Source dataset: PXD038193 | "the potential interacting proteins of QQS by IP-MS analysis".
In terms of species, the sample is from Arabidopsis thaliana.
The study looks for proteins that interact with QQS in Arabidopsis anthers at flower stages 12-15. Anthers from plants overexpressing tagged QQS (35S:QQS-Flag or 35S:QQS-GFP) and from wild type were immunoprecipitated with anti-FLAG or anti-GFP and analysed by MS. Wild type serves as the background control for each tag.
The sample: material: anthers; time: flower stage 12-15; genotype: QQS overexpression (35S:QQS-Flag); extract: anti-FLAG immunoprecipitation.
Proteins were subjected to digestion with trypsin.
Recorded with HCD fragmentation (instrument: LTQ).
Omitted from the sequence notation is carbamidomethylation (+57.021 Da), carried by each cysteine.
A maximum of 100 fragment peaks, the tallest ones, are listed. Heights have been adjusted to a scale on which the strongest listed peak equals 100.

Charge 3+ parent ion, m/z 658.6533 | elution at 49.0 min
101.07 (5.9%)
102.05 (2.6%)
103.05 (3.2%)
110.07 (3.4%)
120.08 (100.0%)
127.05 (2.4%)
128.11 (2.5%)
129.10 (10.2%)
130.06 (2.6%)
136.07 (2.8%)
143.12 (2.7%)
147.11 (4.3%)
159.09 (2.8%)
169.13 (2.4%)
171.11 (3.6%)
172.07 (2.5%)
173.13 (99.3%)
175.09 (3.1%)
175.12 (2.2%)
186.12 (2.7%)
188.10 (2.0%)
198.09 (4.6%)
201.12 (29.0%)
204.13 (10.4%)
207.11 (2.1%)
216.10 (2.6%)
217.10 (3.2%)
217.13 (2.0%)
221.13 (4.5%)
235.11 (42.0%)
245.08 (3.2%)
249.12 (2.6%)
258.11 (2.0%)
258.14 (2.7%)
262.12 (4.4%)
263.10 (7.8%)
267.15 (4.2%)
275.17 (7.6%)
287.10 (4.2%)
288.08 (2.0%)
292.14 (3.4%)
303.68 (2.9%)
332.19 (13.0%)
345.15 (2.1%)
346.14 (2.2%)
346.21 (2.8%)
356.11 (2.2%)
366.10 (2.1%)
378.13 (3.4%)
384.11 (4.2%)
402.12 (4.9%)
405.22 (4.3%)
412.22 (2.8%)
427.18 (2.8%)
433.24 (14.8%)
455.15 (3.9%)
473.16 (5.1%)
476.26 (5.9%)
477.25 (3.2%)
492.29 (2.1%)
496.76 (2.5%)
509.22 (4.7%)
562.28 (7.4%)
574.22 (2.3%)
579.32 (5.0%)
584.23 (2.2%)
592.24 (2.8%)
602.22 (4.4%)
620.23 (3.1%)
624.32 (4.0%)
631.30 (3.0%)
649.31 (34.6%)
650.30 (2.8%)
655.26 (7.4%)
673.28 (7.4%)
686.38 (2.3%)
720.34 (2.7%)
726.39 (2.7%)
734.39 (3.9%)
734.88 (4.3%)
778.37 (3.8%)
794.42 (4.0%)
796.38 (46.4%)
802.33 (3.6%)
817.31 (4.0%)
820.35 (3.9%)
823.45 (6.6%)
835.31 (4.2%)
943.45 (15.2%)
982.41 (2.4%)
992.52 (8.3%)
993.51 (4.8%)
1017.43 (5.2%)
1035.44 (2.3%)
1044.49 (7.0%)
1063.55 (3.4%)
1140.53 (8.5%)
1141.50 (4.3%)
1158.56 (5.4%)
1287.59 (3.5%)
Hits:
  DFDEPGHLAPTGLFMAGAK: 0.98
Mods: none | Molecular formula: C89H132N22O27S | Calculated monoisotopic mass: 1972.9353 Da | Explained intensity: 35% | Observed mass: 1972.938 Da | Order taken from the database: D1-F2, P5-L8, P10-T11, G12-L13, G17-A18
Fragment annotation: 102.05 [Imm-E] | 110.07 [Imm-H] | 120.08 [Imm-F] | 129.10 [y_1-H2O] | 147.11 [y_1] | 201.12 [y_2-NH3] | 235.11 [a_2] | 258.14 [y_3-NH3] | 263.10 [b_2] | 275.17 [y_3] | 292.14 [int. PGH] | 346.21 [y_4] | 378.13 [b_3] | 405.22 [int. PGHL] | 476.26 [int. PGHLA] | 477.25 [y_5] | 496.76 [y_10 2+] | 624.32 [y_6] | 734.39 [y_15 2+] | 794.42 [y_8] | 992.52 [y_10] | 1063.55 [y_11]